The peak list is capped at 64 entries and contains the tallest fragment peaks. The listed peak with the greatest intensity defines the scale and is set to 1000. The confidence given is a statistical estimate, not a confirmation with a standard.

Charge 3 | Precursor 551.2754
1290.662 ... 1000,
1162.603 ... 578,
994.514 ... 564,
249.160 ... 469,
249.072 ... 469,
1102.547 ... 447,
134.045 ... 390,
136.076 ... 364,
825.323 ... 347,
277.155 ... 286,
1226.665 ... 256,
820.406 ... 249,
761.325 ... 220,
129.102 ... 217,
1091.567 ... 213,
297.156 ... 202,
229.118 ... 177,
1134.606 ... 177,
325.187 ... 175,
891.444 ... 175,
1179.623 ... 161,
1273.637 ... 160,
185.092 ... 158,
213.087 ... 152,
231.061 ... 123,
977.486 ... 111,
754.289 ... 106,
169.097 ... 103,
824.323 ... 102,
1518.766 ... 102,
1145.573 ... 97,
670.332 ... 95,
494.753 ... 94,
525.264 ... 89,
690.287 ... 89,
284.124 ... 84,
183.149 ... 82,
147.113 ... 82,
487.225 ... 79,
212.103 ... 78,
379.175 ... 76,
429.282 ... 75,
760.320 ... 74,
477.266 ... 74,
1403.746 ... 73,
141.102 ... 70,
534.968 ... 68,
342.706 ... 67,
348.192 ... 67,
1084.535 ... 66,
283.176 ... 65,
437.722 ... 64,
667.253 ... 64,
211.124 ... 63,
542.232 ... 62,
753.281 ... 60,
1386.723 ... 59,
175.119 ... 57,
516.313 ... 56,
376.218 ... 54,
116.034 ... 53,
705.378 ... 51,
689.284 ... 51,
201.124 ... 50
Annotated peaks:
* 116.034 = y1-H2O
* 134.045 = y1
* 231.061 = y2-H2O
* 249.072 = y2
* 297.156 = int PAQ
* 325.187 = int PIN
* 525.264 = int PAQLD
* 670.332 = b5
* 977.486 = b8-NH3
* 994.514 = b8
* 1091.567 = b9
* 1134.606 = a10
* 1145.573 = b10-NH3
* 1162.603 = b10
* 1226.665 = b11-CH4SO
* 1273.637 = b11-NH3
* 1290.662 = b11
* 1386.723 = b12-NH3
* 1403.746 = b12
* 1518.766 = b13
Proposed peptides:
1. KEM[+15.9949]HKPINPAQLDD - very high
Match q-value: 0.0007; Neutral mass: 1650.804 Da; Cleavage: one end was not made by the enzyme; Residues whose order the peaks leave open: K1-K5, P6-N8

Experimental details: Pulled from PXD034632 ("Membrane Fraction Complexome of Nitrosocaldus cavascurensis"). The sample under study is from Candidatus Nitrosocaldus cavascurensis. The sample: material: cell membrane fraction; medium: freshwater medium with 1 mM ammonium chloride and 1 mM pyruvate; setting: bioreactor batch culture at 68 °C, pH 7.0; extract: n-dodecyl-beta-D-maltoside solubilized membrane proteins, blue-native PAGE gel bands. Protein digestion was performed with trypsin. Source instrument: Q Exactive HF. Where isotope peaks gave a fragment's charge, it was converted to its singly charged m/z.